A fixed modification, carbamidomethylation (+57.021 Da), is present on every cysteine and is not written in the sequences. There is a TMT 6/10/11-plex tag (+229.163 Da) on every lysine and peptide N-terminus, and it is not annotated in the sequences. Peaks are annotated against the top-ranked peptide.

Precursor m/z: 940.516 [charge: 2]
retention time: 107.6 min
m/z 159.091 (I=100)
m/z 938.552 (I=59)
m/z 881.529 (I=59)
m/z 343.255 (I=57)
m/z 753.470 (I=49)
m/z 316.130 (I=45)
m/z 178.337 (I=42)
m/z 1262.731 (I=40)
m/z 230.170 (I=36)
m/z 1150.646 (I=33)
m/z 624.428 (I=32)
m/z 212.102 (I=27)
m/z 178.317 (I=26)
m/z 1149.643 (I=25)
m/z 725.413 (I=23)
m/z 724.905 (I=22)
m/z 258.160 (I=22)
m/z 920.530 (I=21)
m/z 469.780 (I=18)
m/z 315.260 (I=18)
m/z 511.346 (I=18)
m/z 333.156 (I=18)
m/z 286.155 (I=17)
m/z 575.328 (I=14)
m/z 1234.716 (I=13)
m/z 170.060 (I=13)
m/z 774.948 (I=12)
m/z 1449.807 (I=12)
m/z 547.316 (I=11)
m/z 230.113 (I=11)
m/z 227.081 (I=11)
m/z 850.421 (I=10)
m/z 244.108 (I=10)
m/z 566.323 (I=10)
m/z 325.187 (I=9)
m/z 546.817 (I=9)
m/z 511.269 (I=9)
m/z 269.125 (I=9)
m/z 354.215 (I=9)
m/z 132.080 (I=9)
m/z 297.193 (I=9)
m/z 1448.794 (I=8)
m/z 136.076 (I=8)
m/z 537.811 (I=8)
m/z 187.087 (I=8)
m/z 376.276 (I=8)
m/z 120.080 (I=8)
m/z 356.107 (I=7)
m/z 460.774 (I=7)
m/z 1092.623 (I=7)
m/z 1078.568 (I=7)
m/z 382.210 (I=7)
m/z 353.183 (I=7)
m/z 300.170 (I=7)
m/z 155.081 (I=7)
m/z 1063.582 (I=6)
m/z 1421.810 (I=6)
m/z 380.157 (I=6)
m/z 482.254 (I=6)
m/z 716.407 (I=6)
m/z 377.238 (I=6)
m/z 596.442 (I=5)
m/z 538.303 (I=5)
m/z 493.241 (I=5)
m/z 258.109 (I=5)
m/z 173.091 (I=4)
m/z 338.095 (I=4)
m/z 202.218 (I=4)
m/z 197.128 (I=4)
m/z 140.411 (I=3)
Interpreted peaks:
m/z 155.081: int. GP
m/z 159.091: Imm-W
m/z 212.102: int. GPG
m/z 230.113: int. EQ-CO
m/z 230.170: cleaved tag
m/z 244.108: int. WG
m/z 258.109: int. EQ
m/z 258.160: int. WV-CO
m/z 269.125: int. GPGG
m/z 286.155: int. WV
m/z 300.170: int. LW
m/z 315.260: a1
m/z 325.187: int. PGGL
m/z 333.156: y3
m/z 343.255: b1
m/z 511.269: int. PGGLW
m/z 511.346: b3
m/z 624.428: b4
m/z 753.470: b5
m/z 881.529: b6
m/z 938.552: b7
m/z 1092.623: b9
m/z 1149.643: b10
m/z 1150.646: b10 iso1
m/z 1262.731: b11
Plausible peptides: {"LPALEQGPGGLWVWGA": "confident"}
Modified residues: only the fixed ones
Chemical formula: C87[13C]4H135N20[15N]O22
Theoretical neutral mass: 1879.0195 Da
Share of listed intensity explained: 58%
Cleavages seen: 10 of 15
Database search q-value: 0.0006
Source protein: Valine--tRNA ligase (VARS1, P26640)
Location: 57-72

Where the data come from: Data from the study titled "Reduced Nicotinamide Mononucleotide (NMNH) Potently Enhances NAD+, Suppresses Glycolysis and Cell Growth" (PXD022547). The sample was prepared from Homo sapiens. Sample details: material: cultured cells. Peptides were produced with trypsin as the protease. Note that the data were acquired on Orbitrap Fusion Lumos with HCD fragmentation.